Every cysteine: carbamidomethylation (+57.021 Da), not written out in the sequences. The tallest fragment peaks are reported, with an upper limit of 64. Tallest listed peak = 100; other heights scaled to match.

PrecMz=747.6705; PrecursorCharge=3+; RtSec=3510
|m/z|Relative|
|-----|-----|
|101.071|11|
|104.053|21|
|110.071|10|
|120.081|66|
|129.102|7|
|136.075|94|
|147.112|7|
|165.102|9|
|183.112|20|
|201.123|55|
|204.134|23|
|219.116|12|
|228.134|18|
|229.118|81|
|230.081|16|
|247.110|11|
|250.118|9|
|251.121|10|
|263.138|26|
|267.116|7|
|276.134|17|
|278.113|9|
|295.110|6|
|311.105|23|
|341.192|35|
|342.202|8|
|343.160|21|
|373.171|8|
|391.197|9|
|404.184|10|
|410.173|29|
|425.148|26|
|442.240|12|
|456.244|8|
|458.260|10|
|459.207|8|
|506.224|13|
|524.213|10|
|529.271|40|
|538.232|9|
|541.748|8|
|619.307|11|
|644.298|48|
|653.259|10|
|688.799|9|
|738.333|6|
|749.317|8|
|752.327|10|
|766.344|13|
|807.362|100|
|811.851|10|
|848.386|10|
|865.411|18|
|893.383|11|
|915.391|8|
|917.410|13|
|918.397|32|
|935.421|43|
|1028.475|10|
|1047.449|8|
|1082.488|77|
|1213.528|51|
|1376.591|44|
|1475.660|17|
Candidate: IDLNYM[+15.9949]VYMFQYDSTHGK, confident
Modifications: oxidation on M6
Chemical formula: C101H145N23O31S2
Monoisotopic mass: 2239.9918 Da
Mass error: -1.0 ppm
Share of listed intensity explained: 92%
Protein match: Glyceraldehyde-3-phosphate dehydrogenase (GAPDH, P04406)
Protein positions: 38-55
Species: Homo sapiens
Precursor neutral mass: 2239.990 Da
Order taken from the database: I1-D2
Explained peaks: 147.112: y1; 204.134: y2; 341.192: y3; 442.240: y4; 529.271: y5; 644.298: y6; 807.362: y7; 404.184: y7(2+); 935.421: y8; 1082.488: y9; 541.748: y9(2+); 1213.528: y10; 1376.591: y11; 688.799: y11(2+); 1475.660: y12; 738.333: y12(2+); 811.851: y13(2+); 893.383: y14(2+); 229.118: b2; 342.202: b3; 456.244: b4; 619.307: b5; 766.344: b6; 865.411: b7; 1028.475: b8; 129.102: y1-H2O; 917.410: y8-H2O; 918.397: y8-NH3; 459.207: y8-H2O(2+); 749.317: b6-NH3; 848.386: b7-NH3; 201.123: a2; 219.116: int M[+15.9949]V-CO; 228.134: int LN; 247.110: int M[+15.9949]V; 250.118: int NY-CO; 263.138: int VY; 267.116: int YM-CO; 276.134: int FQ; 278.113: int NY; 295.110: int YM; 311.105: int YM[+15.9949]; 343.160: int DLN; 391.197: int LNY; 410.173: int YM[+15.9949]V; 425.148: int NYM[+15.9949]; 506.224: int DLNY; 524.213: int NYM[+15.9949]V; 538.232: int LNYM[+15.9949]; 101.071: immonium Q; 104.053: immonium M; 110.071: immonium H; 120.081: immonium F; 136.075: immonium Y

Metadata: The sample was sourced from Homo sapiens. The sample: clinical group: histologically normal; time: adult; material: esophagus; extract: SDS-PAGE gel protein fractionation; method: gel fractionation, LTQ Orbitrap Velos; fraction: 06. The experiment used HCD for fragmentation.